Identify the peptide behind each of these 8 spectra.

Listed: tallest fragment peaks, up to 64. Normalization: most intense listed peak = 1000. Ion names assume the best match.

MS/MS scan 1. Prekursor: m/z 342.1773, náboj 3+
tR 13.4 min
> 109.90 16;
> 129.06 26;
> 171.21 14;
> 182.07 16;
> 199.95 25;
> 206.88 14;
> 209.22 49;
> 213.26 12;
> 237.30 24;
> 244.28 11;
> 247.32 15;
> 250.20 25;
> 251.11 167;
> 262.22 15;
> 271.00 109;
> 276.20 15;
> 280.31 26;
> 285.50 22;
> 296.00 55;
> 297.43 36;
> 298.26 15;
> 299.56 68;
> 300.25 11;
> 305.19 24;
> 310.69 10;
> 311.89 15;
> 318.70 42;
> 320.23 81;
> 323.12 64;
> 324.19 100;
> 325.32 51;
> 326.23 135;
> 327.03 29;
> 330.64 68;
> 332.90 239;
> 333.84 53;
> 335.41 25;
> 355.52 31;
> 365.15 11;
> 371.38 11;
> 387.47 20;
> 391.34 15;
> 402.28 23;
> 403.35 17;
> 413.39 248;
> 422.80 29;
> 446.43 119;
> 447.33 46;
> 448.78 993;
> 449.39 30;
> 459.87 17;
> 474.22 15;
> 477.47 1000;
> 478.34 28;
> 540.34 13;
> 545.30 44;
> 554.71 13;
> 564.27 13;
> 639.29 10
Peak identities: y(5)(2+) at 271.00 | y(6)(2+) at 320.23 | y(8)(2+) at 413.39 | y(9)(2+) at 448.78 | y(10)(2+) at 477.47
Putative peptide: AGADAVHAANK
Conf.: secure
Elemental formula: C42H69N15O15 | Residues the ladder does not order: D4-A5, H7-K11

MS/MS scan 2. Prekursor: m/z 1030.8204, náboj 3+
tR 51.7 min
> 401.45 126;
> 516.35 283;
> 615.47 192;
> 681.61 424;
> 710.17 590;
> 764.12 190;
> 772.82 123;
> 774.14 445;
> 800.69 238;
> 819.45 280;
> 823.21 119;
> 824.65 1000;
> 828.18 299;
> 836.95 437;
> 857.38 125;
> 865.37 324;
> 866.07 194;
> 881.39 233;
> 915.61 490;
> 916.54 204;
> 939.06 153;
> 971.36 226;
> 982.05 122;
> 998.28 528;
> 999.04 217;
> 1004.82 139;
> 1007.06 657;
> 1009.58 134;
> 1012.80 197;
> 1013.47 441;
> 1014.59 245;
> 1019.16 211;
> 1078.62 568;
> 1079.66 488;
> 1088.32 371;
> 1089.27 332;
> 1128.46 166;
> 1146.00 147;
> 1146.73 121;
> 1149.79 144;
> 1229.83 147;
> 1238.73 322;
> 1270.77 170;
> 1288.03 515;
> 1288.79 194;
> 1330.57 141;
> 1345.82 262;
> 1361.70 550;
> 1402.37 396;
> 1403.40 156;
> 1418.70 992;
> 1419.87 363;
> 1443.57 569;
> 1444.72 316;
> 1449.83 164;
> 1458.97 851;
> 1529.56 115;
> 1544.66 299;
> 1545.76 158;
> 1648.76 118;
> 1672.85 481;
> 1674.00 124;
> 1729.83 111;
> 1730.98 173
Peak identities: y(3) at 401.45 | y(4) at 516.35 | y(5) at 615.47 | y(7) at 800.69 | y(8) at 915.61 | y(9) at 1078.62 | y(10) at 1149.79 | y(12) at 1361.70 | y(12)(2+) at 681.61 | y(13) at 1418.70 | y(13)(2+) at 710.17 | y(14)(2+) at 774.14 | y(15)(2+) at 824.65 | y(16)(2+) at 881.39 | y(18)(2+) at 982.05 | b(9) at 1128.46 | b(11) at 1330.57 | b(12) at 1443.57 | b(13) at 1544.66 | b(13)(2+) at 772.82 | b(14) at 1672.85 | b(14)(2+) at 836.95 | b(15) at 1729.83 | b(15)(2+) at 865.37 | b(17)(2+) at 971.36 | b(18)(2+) at 1007.06 | b(19)(2+) at 1088.32 | b(20)(2+) at 1146.00 | b(22)(2+) at 1238.73 | b(23)(2+) at 1288.03 | b(24)(2+) at 1345.82 | b(25)(2+) at 1402.37 | b(26)(2+) at 1458.97 | b(8)-18 at 1009.58 | b(13)-18(2+) at 764.12 | b(14)-18(2+) at 828.18 | b(22)-18(2+) at 1229.83 | b(26)-18(2+) at 1449.83 | y(8) M+1 at 916.54 | y(9) M+1 at 1079.66 | y(13) M+1 at 1419.87 | b(12) M+1 at 1444.72 | b(13) M+1 at 1545.76 | b(14) M+1 at 1674.00
Putative peptide: VWVDHNEFTSDITQGPDAYDGQVDIIR
Conf.: secure
Elemental formula: C136H200N36O47 | Residues the ladder does not order: V1-T9, S10-D11, P16-D17, G21-Q22

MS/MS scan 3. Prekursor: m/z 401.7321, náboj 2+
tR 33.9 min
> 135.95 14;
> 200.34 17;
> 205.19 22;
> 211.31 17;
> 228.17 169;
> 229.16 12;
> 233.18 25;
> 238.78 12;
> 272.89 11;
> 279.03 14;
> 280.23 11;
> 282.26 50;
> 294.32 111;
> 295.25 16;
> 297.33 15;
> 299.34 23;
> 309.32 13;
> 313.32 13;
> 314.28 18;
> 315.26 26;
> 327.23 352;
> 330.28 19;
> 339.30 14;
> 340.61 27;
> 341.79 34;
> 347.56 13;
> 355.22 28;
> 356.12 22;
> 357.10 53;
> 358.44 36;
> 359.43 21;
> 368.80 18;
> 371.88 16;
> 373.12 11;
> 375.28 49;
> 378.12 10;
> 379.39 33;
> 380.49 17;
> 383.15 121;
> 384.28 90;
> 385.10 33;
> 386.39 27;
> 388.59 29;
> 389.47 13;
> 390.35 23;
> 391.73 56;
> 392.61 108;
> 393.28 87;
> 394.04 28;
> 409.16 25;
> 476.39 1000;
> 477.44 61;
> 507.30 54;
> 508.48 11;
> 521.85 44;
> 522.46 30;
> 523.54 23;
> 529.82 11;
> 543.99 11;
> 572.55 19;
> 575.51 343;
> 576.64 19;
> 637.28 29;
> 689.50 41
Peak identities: y(3) at 379.39 | y(4) at 476.39 | y(5) at 575.51 | y(6) at 689.50 | b(2) at 228.17 | b(3) at 327.23 | a(3) at 299.34 | p-18(2+) at 392.61 | y(4) M+1 at 477.44 | y(5) M+1 at 576.64
Putative peptide: INVPGFR
Conf.: probable
Elemental formula: C37H59N11O9 | Residues the ladder does not order: G5-R7

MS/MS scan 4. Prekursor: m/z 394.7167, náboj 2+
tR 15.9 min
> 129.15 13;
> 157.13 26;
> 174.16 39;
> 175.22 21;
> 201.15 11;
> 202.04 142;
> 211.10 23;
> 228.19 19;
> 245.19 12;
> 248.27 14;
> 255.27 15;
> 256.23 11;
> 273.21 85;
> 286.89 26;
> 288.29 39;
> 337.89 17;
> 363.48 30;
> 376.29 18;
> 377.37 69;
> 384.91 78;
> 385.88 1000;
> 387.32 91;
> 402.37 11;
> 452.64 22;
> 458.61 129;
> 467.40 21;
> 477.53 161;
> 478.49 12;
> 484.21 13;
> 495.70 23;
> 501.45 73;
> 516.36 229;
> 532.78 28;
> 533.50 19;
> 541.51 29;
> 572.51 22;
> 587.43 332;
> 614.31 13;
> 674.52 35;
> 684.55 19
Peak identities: y(1) at 175.22 | y(2) at 288.29 | y(3) at 387.32 | y(4) at 516.36 | y(5) at 587.43 | y(6) at 674.52 | b(2) at 202.04 | b(3) at 273.21 | b(5) at 501.45 | y(1)-18 at 157.13 | a(2) at 174.16 | p-18(2+) at 385.88
Putative peptide: NSAEVLR
Conf.: secure
Elemental formula: C32H57N11O12 | Residues the ladder does not order: none

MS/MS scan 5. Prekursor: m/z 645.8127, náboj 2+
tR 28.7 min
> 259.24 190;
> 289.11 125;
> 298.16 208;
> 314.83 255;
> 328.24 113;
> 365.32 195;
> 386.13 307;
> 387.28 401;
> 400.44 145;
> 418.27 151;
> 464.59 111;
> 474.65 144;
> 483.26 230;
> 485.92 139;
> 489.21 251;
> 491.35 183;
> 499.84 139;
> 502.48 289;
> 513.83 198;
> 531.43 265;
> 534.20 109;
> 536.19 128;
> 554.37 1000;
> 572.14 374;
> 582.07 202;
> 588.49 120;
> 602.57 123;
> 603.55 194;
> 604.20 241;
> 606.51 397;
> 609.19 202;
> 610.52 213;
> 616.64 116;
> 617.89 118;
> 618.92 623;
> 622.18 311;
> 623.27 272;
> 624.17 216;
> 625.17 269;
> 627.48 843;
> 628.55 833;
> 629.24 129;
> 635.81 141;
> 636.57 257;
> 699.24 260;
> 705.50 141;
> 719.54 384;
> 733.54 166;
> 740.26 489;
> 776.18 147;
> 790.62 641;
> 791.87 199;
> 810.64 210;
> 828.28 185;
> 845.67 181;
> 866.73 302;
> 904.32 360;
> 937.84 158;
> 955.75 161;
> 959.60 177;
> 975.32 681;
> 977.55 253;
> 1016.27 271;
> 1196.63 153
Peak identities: y(5) at 491.35 | y(6) at 606.51 | y(7) at 719.54 | y(8) at 790.62 | y(9) at 904.32 | y(10) at 975.32 | b(4) at 387.28 | b(3)-18 at 298.16 | b(5)-18 at 483.26 | b(6)-18 at 554.37
Putative peptide: ESVANALDTADGK
Conf.: secure
Elemental formula: C52H87N15O23 | Residues the ladder does not order: E1-V3, T9-K13

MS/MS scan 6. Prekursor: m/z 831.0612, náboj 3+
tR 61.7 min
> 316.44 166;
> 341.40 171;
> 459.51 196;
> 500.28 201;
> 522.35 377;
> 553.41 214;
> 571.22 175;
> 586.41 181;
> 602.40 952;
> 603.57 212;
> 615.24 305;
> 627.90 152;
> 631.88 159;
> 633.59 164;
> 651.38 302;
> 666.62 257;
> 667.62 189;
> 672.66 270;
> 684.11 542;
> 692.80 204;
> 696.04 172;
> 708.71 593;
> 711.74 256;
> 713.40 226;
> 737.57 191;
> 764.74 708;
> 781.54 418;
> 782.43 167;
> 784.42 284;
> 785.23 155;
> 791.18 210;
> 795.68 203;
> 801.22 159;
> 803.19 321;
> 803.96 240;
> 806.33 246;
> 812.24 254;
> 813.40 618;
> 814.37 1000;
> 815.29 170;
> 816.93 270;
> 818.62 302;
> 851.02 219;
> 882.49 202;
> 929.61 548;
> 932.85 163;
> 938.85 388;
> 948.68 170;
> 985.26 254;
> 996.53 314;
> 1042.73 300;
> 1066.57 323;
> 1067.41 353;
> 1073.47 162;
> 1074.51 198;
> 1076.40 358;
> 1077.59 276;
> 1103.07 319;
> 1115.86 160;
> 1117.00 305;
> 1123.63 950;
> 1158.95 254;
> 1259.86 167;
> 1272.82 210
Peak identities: y(4) at 522.35 | y(5) at 651.38 | y(6) at 814.37 | y(7) at 929.61 | y(8) at 1042.73 | y(11)(2+) at 708.71 | y(12)(2+) at 764.74 | y(14)(2+) at 851.02 | y(15)(2+) at 932.85 | y(16)(2+) at 996.53 | y(18)(2+) at 1074.51 | b(5) at 500.28 | b(10) at 1076.40 | b(18)(2+) at 1067.41 | b(19)(2+) at 1123.63 | b(20)(2+) at 1158.95 | y(6) M+1 at 815.29 | b(10) M+1 at 1077.59
Putative peptide: VEDGVQYGDLPEFLDYEYIAR
Conf.: secure
Elemental formula: C114H163N25O38 | Residues the ladder does not order: V1-D3, G4-V5, G8-D9, P11-F13

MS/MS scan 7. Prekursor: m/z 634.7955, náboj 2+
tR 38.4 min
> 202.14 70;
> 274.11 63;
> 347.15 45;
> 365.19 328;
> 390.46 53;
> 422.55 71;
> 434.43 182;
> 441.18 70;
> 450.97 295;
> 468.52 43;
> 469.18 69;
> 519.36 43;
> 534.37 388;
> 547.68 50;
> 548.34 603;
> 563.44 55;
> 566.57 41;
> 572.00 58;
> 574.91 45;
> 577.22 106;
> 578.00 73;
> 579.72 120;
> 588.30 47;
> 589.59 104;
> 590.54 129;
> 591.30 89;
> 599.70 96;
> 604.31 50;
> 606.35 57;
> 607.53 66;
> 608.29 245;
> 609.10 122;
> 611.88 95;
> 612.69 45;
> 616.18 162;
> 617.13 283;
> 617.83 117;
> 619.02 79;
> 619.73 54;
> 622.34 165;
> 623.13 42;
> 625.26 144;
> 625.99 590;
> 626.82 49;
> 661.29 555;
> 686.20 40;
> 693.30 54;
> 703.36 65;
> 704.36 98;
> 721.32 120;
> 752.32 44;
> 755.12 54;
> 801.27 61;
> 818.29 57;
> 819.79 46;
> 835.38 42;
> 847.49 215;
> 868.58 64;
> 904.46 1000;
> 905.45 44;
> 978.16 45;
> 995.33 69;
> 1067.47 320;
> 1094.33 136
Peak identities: y(2) at 274.11 | y(3) at 434.43 | y(4) at 548.34 | y(5) at 661.29 | y(6) at 847.49 | y(7) at 904.46 | y(8) at 1067.47 | y(8)(2+) at 534.37 | b(2) at 202.14 | b(3) at 365.19 | b(5) at 608.29 | b(6) at 721.32 | b(7) at 835.38 | b(8) at 995.33 | b(3)-18 at 347.15 | b(6)-18 at 703.36 | b(6)-17 at 704.36 | b(7)-17 at 818.29 | p-18(2+) at 625.99 | b(5) M+1 at 609.10 | y(7) M+1 at 905.45
Putative peptide: NSYGWLNC[Carbamidomethyl]VR
Conf.: secure
Elemental formula: C55H81N17O16S | Residues the ladder does not order: N1-S2, V9-R10

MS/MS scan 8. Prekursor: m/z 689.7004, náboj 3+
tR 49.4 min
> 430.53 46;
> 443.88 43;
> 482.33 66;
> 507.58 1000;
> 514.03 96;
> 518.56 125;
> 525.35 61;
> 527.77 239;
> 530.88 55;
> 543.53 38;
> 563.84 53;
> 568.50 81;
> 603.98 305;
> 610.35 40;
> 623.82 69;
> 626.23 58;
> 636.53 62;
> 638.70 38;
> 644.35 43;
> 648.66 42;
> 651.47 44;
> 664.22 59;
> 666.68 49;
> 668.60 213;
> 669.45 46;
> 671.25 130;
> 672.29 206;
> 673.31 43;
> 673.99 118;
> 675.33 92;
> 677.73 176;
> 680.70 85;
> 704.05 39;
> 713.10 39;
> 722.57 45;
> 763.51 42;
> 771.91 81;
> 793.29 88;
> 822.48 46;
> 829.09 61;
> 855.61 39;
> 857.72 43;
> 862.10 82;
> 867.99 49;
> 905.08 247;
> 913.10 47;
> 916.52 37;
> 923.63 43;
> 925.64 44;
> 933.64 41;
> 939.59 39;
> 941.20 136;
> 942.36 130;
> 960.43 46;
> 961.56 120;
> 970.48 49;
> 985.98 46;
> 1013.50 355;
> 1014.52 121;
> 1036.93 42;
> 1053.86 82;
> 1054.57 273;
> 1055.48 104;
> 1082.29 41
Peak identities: y(9) at 1013.50 | y(9)(2+) at 507.58 | y(10)(2+) at 563.84 | y(12)(2+) at 664.22 | y(14)(2+) at 771.91 | b(7) at 626.23 | b(10) at 941.20 | b(11) at 1054.57 | b(11)(2+) at 527.77 | b(14)(2+) at 668.60 | y(9) M+1 at 1014.52 | b(11) M+1 at 1055.48
Putative peptide: IGSPAVTNSNIPGQGLDWLK
Conf.: probable
Elemental formula: C92H147N25O29 | Residues the ladder does not order: I1-V6, S9-N10, P12-Q14, G15-K20

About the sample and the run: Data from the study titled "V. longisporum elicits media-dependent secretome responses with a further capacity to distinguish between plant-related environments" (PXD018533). Organism(s): Verticillium longisporum. The study compares the secreted proteins (exoproteome) of the vascular plant pathogen Verticillium longisporum grown in different media, including non-plant media, pectin-rich simulated xylem medium and xylem sap extracted from Brassica napus. Pre-grown mycelium was shifted into each medium for four days, and supernatant proteins were analysed by gel-based label-free LC-MS/MS. Sample details: strain: Vl43; material: culture supernatant (exoproteome); medium: simulated xylem medium; time: 4 days in test medium after 4 days pre-culture. Proteins were subjected to digestion with trypsin. Spectra were acquired by CID fragmentation; the instrument was LTQ Orbitrap Velos. The fragment scans are low resolution (about ±0.5 m/z).